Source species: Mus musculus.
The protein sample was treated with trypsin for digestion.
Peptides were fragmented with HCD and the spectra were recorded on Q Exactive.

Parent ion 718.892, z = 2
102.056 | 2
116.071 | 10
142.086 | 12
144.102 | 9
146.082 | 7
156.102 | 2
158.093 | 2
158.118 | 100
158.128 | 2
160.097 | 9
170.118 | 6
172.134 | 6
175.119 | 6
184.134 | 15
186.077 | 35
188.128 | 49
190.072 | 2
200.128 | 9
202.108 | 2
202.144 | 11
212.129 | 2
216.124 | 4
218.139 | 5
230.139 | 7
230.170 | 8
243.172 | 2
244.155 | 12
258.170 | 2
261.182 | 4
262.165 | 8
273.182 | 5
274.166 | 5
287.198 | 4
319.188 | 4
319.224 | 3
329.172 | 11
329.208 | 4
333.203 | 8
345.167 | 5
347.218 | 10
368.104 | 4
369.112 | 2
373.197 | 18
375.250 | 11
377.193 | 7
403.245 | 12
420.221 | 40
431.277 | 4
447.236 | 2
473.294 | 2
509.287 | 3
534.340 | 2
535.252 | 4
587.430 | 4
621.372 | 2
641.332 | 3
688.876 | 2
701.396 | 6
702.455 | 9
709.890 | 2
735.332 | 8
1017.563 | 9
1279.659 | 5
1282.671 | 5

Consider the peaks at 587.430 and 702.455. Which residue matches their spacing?
Observed difference: 115.025. Matching residue: aspartate (D). Residue mass: 115.027.

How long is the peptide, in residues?
It contains 9 residues.

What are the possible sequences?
{"(+229.16)-K(+229.16)DAEDGSTR": "good"}

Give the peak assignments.
420.221 (y4), 1017.563 (b5), 702.455 (b2), 230.170 (intact tag), 735.332 (y7), 175.119 (y1), 587.430 (b1), 535.252 (y5), 509.287 (b5 2+), 158.093 (y1-NH3), 102.056 (E immonium), 709.890 (precursor-H2O 2+)

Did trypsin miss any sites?
No cut occurred after K1, so the count is 1.

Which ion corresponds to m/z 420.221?
The peak at m/z 420.221 is the ion y4, which here means the last 4 residues (GSTR), charge 1+.